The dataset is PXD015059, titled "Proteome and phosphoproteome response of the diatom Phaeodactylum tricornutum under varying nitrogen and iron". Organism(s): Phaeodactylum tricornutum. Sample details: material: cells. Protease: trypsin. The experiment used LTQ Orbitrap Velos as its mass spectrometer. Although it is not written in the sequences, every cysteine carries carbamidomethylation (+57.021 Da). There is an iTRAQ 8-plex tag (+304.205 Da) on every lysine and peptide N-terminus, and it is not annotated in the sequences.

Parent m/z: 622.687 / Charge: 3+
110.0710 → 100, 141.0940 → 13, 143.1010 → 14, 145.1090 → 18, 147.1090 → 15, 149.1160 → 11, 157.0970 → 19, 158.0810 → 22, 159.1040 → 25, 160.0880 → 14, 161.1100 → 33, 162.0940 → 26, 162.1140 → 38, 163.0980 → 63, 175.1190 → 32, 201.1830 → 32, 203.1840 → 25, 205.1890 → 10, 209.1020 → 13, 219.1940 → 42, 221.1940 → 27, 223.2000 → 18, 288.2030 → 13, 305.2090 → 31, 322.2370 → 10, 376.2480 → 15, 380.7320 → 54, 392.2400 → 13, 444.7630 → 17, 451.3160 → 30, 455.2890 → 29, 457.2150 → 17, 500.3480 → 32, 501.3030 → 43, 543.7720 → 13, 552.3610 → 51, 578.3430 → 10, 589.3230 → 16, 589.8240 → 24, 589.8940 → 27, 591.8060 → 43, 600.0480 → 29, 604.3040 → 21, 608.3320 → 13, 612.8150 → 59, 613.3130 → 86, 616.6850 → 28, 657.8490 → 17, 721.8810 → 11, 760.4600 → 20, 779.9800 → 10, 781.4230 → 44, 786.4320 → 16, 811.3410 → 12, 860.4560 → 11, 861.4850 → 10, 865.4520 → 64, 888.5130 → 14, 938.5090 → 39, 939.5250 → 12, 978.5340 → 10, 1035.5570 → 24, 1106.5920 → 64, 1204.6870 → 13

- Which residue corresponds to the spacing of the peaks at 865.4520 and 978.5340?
  Difference 113.0820, in line with leucine or isoleucine (L/I) (residue mass 113.0841).

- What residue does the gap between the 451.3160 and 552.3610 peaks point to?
  The spacing of 101.0450 matches threonine (T), whose residue mass is 101.0477.

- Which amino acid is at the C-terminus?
  Lysine (K).

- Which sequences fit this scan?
  SVSATDLGAHATK
Confidence: almost certain

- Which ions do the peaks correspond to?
  110.0710 → imm. H
305.2090 → whole tag
380.7320 → y4++
392.2400 → b1+
444.7630 → y6++
451.3160 → y1+
501.3030 → y7++
552.3610 → y2+
578.3430 → b3+
616.6850 → p-H2O+++
657.8490 → b11++
760.4600 → y4+
865.4520 → b6+
888.5130 → y6+
978.5340 → b7+
1035.5570 → b8+
1106.5920 → b9+